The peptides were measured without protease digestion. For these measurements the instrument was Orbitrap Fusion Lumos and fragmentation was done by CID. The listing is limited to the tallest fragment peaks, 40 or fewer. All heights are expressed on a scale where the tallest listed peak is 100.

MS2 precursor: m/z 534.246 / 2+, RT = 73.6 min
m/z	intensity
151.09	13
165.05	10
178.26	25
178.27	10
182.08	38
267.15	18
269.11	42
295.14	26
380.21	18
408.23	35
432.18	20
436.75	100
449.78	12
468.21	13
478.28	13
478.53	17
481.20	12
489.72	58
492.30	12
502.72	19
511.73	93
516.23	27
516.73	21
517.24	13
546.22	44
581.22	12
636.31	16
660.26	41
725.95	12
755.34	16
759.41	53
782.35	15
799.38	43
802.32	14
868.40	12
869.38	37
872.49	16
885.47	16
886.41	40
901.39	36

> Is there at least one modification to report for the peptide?
None to report.

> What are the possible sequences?
FFLNGGYSY
Confidence in the match: 0.99

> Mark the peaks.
[(182.08, "y1"), (267.15, "a2"), (269.11, "y2"), (295.14, "b2"), (408.23, "b3"), (432.18, "y3"), (546.22, "y5"), (636.31, "b6"), (660.26, "y6"), (755.34, "y7-H2O"), (782.35, "b7-NH3"), (799.38, "b7"), (868.40, "b8-H2O"), (869.38, "b8-NH3"), (886.41, "b8")]

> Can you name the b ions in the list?
b2, b3, b6, b7 and b8.

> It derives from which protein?
Adenylate cyclase type 8 (ADCY8, P40145), residues 141 to 149.